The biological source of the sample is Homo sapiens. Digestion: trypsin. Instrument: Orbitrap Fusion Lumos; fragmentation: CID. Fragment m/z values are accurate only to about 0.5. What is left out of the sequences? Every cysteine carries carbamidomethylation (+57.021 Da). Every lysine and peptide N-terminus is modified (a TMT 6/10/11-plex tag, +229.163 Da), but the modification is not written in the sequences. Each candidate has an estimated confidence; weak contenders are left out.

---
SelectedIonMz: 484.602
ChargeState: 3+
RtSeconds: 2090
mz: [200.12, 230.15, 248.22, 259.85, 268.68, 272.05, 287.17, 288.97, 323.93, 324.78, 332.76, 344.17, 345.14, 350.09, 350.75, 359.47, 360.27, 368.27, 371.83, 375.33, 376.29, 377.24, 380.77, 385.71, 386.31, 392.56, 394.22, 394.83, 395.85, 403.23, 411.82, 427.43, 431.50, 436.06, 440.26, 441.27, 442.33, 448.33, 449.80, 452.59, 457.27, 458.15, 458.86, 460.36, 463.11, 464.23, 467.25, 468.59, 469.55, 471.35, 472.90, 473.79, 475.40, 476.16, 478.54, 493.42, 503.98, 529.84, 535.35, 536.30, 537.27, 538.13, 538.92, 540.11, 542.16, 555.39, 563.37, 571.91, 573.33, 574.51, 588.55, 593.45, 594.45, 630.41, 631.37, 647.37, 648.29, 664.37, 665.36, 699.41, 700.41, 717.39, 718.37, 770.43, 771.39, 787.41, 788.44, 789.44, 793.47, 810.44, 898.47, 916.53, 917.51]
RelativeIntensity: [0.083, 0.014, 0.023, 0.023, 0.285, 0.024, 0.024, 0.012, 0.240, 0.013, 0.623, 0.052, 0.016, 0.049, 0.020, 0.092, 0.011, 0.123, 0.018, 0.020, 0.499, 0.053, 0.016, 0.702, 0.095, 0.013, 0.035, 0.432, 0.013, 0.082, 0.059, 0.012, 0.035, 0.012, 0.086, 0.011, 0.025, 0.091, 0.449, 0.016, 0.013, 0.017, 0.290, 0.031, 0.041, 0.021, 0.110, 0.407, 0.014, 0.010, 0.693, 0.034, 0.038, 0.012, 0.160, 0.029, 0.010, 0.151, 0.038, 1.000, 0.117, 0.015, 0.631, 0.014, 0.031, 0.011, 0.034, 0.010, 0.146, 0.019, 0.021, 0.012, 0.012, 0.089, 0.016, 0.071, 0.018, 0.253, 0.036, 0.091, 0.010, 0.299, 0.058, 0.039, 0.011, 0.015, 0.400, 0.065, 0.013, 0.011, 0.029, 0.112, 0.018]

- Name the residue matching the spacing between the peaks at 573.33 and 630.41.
  Gap 57.08: glycine (G), residue mass 57.02.

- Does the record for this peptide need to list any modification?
  No, none.

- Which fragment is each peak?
    376.29 y1 +K
  536.30 y2 +C
  268.68 y2++
  664.37 y3 +Q
  332.76 y3++
  368.27 y4++ +A
  411.82 y5++ +S
  440.26 y6++ +G
  460.36 b2 +ET
  573.33 b3 +I
  630.41 b4 +G
  717.39 b5 +S
  359.47 b5++
  788.44 b6 +A
  394.83 b6++
  916.53 b7 +Q
  458.86 b7++
  538.92 b8++ +C
  647.37 y3-NH3
  442.33 b2-H2O
  699.41 b5-H2O
  770.43 b6-H2O
  385.71 b6-H2O++
  898.47 b7-H2O
  449.80 b7-H2O++
  529.84 b8-H2O++
  377.24 y1 13C
  537.27 y2 13C
  574.51 b3 13C
  631.37 b4 13C
  648.29 y3-NH3 13C
  665.36 y3 13C
  700.41 b5-H2O 13C
  771.39 b6-H2O 13C
  789.44 b6 13C
  917.51 b7 13C

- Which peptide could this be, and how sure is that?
  ETIGSAQCK
Estimated confidence: 99%

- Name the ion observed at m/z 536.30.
  The peak at m/z 536.30 comes from y2, that is, the last 2 residues (CK), charge 1+.

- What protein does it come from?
  Pericentriolar material 1 protein (PCM1, Q15154), residues 164 to 172.